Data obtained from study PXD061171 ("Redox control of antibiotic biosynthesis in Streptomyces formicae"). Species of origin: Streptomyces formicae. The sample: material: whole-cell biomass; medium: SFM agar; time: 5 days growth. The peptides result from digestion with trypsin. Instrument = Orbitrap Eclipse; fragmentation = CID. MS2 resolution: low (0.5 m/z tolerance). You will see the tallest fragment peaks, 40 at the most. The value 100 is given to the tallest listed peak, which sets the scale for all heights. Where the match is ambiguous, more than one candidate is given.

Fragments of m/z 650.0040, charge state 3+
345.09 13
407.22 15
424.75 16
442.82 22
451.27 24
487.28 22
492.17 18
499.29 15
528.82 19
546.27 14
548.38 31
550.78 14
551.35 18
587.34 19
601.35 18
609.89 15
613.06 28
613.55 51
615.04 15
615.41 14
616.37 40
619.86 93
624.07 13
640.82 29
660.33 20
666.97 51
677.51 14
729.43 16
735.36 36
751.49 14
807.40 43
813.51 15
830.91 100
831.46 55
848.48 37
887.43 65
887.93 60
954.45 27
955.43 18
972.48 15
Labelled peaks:
m/z 487.28: y4
m/z 616.37: y5
m/z 972.48: y8
m/z 550.78: y9^2
m/z 735.36: b4
m/z 848.48: b5
m/z 546.27: b7^2
m/z 666.97: b9^2
m/z 830.91: b12^2
m/z 887.43: b13^2
m/z 601.35: b8-H2O^2
m/z 729.43: y6 or y12^2
Rank 1: [TMTpro]-ADDEIQDQIEQAIR, probability 0.90
Mass error: +1.6 ppm
Bond coverage: 8 of 13
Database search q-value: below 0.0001
Species: Streptomyces formicae
Stretches of unproven order: A1-E4, Q8-I9, Q11-A12